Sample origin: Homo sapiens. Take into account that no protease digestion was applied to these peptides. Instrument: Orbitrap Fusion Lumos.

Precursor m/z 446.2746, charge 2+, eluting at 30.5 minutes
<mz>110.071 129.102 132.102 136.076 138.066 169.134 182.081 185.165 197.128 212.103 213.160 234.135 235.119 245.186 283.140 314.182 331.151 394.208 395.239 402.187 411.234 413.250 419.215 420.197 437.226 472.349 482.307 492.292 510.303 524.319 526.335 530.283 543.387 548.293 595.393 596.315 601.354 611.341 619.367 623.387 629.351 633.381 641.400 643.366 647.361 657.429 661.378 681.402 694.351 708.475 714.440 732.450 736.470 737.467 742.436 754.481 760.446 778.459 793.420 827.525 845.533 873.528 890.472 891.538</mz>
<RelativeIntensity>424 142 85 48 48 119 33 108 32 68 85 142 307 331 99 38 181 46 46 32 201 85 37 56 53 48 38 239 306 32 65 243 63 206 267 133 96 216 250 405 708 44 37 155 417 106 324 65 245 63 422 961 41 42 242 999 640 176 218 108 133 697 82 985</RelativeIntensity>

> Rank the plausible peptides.
1) HPNAKVLL	99%

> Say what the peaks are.
y7 = 754.48 | prec = 891.54 | a7 = 732.45 | b6-H2O = 629.35 | b7 = 760.45 | Imm-H = 110.07 | b6 = 647.36 | int. PNAKVL = 623.39 | y2 = 245.19 | b2 = 235.12 | int. PNAKV = 510.30 | a6 = 619.37 | b5-H2O = 530.28 | b7-H2O = 742.44 | b5 = 548.29 | int. PNAK = 411.23 | b3-H2O = 331.15 | y6 = 657.43 | int. PNA = 283.14 | y1 = 132.10 | int. NAKV = 413.25 | y5 = 543.39 | b4 = 420.20 | y4 = 472.35 | int. NAK = 314.18 | b4-H2O = 402.19

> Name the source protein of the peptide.
Antizyme inhibitor 1 (AZIN1, O14977), residues 146 to 153.